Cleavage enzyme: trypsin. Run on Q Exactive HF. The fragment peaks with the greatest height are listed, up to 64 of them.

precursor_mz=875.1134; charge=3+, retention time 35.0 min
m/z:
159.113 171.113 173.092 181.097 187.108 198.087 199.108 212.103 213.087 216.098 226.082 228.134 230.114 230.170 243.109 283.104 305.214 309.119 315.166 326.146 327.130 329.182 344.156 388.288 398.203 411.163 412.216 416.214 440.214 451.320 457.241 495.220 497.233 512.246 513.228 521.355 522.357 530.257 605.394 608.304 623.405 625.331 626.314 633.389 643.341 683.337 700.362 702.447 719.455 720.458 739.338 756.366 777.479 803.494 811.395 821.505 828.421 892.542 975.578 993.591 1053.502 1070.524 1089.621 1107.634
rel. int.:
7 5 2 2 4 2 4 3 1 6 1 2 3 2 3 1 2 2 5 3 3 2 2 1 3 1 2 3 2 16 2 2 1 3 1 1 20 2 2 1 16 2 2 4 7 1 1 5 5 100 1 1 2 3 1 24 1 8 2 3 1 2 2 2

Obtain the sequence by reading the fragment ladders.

Precursor m/z 875.1134 at 3+ works out to 2622.318 Da neutral mass.

y series, C-terminal end first, starting from the mass of water plus a proton (19.018):
y1 451.320: +432.302 = K(+304.21)
y2 522.357: +71.037 = A
y3 623.405: +101.048 = T
y4 720.458: +97.053 = P
y5 821.505: +101.047 = T
y6 892.542: +71.037 = A
y7 993.591: +101.049 = T
y8 1107.634: +114.043 = N
From the last y ion up to MH+: 1515.69 = a gap (residues unknown)

From a start of one proton (1.007), the b ions read from the N-terminal end:
b2 187.108: +186.101 = a gap that could be S + V
b3 315.166: +128.058 = Q
b4 416.214: +101.048 = T
b5 530.257: +114.043 = N
b6 643.341: +113.084 = L/I
b7 700.362: +57.021 = G
b8 828.421: +128.059 = Q
b10 1070.524: +242.103 = a gap that could be N + Q

Joining the ladders at b 1070.524 and y 1107.634: 446.17 = a gap (residues unknown)

Combined: [gap 186.101]QTNLGQ[gap 242.103][gap 446.17]NTATPTAK(tmtpro). These steps give only the mass of each gap. Leu and Ile weigh the same, so both are written L.

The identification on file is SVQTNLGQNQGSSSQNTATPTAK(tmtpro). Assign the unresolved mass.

SV accounts for the 186.101 gap (calc. 186.100).
NQ accounts for the 242.103 gap (calc. 242.102).
GSSSQ accounts for the 446.17 gap (calc. 446.176).
Calculated mass 2622.317 Da; observed 2622.318 Da.

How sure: 99%
What each peak is:
451.320	y1
522.357	y2
623.405	y3
720.458	y4
821.505	y5
892.542	y6
993.591	y7
1107.634	y8
187.108	b2
315.166	b3
416.214	b4
530.257	b5
643.341	b6
700.362	b7
828.421	b8
1070.524	b10
605.394	y3-H2O
702.447	y4-H2O
803.494	y5-H2O
975.578	y7-H2O
1089.621	y8-H2O
398.203	b4-H2O
512.246	b5-H2O
513.228	b5-NH3
625.331	b6-H2O
626.314	b6-NH3
683.337	b7-NH3
811.395	b8-NH3
1053.502	b10-NH3
159.113	a2
171.113	int(LG)
173.092	int(TA)
181.097	int(TP-H2O)
198.087	int(TN-H2O)
199.108	int(TP)
212.103	int(QT-H2O)
216.098	int(TN)
228.134	int(VQ)
230.114	int(QT)
243.109	int(QN)
326.146	int(QTN-H2O)
329.182	int(VQT)
344.156	int(QTN)
457.241	int(QTNL)
305.214	cleaved tag